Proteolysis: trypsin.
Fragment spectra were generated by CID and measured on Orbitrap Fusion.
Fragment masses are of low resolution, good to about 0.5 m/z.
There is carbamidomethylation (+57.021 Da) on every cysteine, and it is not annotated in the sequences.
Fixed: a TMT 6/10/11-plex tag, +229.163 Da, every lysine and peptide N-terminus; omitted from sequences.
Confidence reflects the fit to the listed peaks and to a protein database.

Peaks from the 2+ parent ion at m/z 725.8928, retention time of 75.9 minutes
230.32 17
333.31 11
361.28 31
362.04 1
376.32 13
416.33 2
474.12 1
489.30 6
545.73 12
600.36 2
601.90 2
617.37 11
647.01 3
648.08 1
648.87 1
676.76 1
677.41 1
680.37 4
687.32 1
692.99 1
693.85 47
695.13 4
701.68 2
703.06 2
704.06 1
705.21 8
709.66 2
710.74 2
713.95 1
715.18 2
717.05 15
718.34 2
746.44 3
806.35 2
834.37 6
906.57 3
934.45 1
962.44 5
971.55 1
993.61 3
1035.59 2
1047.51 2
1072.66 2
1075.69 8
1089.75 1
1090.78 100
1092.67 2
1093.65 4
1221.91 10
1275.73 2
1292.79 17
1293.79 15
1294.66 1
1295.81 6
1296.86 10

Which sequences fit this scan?
MPSCEQLK - 99%

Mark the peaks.
y7+ 1090.78; b1+ 361.28; parent-H2O++ 717.05; y1+ 376.32; y7++ 545.73; a1+ 333.31; y3+ 617.37; b4+ 705.21; b7+ 1075.69; b5+ 834.37; y2+ 489.30; b6+ 962.44; y5+ 906.57; y4+ 746.44; y6+ 993.61; y7-H2O+ 1072.66

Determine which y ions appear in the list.
y1, y2, y3, y4, y5, y6 and y7.

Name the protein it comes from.
DnaJ subfamily B member 14 (PAPYR_2472, A0ABQ8UPD2), residues 321 to 328.